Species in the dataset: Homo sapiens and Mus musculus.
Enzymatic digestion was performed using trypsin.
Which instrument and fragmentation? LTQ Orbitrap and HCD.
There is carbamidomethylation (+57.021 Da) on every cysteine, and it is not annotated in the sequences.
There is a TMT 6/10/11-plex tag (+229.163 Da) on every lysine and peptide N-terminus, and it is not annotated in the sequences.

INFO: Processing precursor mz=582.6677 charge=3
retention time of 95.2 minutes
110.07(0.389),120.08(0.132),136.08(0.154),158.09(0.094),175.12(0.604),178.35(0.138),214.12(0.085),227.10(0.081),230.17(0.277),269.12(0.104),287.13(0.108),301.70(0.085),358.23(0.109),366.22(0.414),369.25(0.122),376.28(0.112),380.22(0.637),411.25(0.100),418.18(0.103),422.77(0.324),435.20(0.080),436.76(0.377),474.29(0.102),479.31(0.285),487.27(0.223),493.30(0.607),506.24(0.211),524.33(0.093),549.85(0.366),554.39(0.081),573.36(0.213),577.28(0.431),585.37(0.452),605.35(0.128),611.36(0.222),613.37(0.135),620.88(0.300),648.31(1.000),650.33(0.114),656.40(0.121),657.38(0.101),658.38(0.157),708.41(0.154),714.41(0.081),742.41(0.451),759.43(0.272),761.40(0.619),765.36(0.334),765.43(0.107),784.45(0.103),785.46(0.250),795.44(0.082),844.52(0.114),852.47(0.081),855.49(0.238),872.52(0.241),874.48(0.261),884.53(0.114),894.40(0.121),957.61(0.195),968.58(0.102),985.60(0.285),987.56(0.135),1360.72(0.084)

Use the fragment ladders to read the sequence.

In neutral form, the 3+ precursor at m/z 582.6677 has a mass of 1744.981 Da.

y ladder from the C-terminus, baseline water + proton = 19.018:
y1 175.12: +156.10 = R
y3 435.20: +260.08 = maybe E + M; order not shown
y4 506.24: +71.04 = A
y5 577.28: +71.04 = A
y6 648.31: +71.03 = A
y7 761.40: +113.09 = L/I
y8 874.48: +113.08 = L/I
y9 987.56: +113.08 = L/I
y 1360.72: +373.16 = a stretch that the mass alone does not identify
MH+ minus the last y ion: 385.27 = R with the terminal +229.16

Reading the b ions from the N-terminus, with a proton (1.007) as the start:
b 759.43: +758.42 = a stretch that the mass alone does not identify
b 872.52: +113.09 = L/I
b 985.60: +113.08 = L/I

Partial sequence: R{373.16}LLLAAA{260.08}R. I and L are not distinguished.

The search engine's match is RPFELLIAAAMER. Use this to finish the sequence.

373.16 = PFE (calculated 373.164)
260.08 = ME (calculated 260.083)
Whole peptide: calculated 1744.986 Da, measured 1744.981.

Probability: 99%
Annotated peaks: y6 = 648.31, b4^2+ = 380.22, y7 = 761.40, b6^2+ = 493.30, y1 = 175.12, b8^2+ = 585.37, b4-NH3 = 742.41, y5 = 577.28, b5^2+ = 436.76, b7^2+ = 549.85, b9^2+ = 620.88, b6 = 985.60, intact tag = 230.17, b4 = 759.43, y8 = 874.48, b5 = 872.52, b5-NH3 = 855.49, y4 = 506.24, a6 = 957.61, b3-NH3 = 613.37, y9 = 987.56, immonium F = 120.08, b10^2+ = 656.40, a5 = 844.52, y2-NH3 = 287.13, y3-NH3 = 418.18, b6-NH3 = 968.58, y1-NH3 = 158.09, internal AAA = 214.12, y12 = 1360.72, y3 = 435.20